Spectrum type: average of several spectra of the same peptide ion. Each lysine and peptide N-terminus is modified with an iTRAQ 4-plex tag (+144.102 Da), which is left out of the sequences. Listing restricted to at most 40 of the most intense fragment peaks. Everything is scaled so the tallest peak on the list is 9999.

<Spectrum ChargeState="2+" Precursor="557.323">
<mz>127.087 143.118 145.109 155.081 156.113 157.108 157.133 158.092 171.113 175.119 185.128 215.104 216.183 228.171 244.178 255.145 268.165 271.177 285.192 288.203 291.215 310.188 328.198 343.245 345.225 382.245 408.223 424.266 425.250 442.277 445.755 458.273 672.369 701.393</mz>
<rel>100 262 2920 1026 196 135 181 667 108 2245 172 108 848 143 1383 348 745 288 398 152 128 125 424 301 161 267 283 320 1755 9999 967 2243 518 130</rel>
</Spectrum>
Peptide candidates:
- VVDVDPGLR [near certain, 99%]
Modified residues: only the fixed ones
Monoisotopic mass: 1112.6312 Da
Explained intensity: 89%
Backbone bonds with an ion: 7 of 8
Residues whose order the peaks leave open: V4-D5
Assignments:
- 127.087: internal-PG-CO
- 143.118: internal-GL-CO
- 145.109: whole tag
- 155.081: internal-PG
- 157.108: y1-H2O
- 158.092: y1-NH3
- 171.113: internal-GL
- 175.119: y1
- 215.104: internal-VD
- 216.183: a1
- 244.178: b1
- 268.165: internal-PGL
- 271.177: y2-NH3
- 288.203: y2
- 328.198: y3-NH3
- 343.245: b2
- 345.225: y3
- 424.266: y4-H2O
- 425.250: y4-NH3
- 442.277: y4
- 458.273: b3
- 672.369: b5

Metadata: Species of origin: Arabidopsis thaliana. Precursor fragmentation: HCD.